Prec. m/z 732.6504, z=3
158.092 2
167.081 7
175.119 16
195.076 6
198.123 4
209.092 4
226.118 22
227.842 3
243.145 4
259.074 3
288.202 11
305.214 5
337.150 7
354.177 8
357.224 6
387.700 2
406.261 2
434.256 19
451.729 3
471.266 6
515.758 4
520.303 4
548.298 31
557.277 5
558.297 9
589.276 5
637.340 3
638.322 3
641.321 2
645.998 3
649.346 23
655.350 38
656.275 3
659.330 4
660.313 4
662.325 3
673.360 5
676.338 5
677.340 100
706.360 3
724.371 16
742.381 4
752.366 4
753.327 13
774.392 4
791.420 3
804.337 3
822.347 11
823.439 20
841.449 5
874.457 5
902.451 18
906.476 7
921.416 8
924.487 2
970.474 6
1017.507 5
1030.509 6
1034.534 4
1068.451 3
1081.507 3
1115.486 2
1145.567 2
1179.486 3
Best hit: [TMTpro]-ENEPQQM[Oxidation]VS[Phospho]PSNS[Phospho]LR
Match probability: 98%
Monoisotopic mass: 2194.9292 Da; Precursor error: +0.1 ppm; Explained intensity: 69%; Source protein: Zinc finger protein 106 (ZNF106, Q9H2Y7); Organism: Homo sapiens; Precursor neutral mass: 2194.929 Da
Peak assignments:
y1: 175.119
y2: 288.202
y5: 656.275
y6: 753.327
b1: 434.256
b2: 548.298
b3: 677.340
b4: 774.392
b5: 902.451
b6: 1030.509
y1-NH3: 158.092
y3-H3PO4: 357.224
y4-H3PO4: 471.266
y5-H3PO4: 558.297
y6-H3PO4: 655.350
y7-H3PO4: 822.347
y8-H3PO4: 921.416
y9-H3PO4: 1068.451
b3-H2O: 659.330
b3-NH3: 660.313
a1: 406.261
a2: 520.303
a3: 649.346
a5: 874.457
int PQ-CO: 198.123
int PQ: 226.118
int PQQ: 354.177
intact tag: 305.214

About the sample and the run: The sample was prepared from Homo sapiens. Recorded for this sample: method: TMTpro 18-plex, Orbitrap HCD MS2. Protein cleavage by trypsin. The spectra were recorded with HCD fragmentation.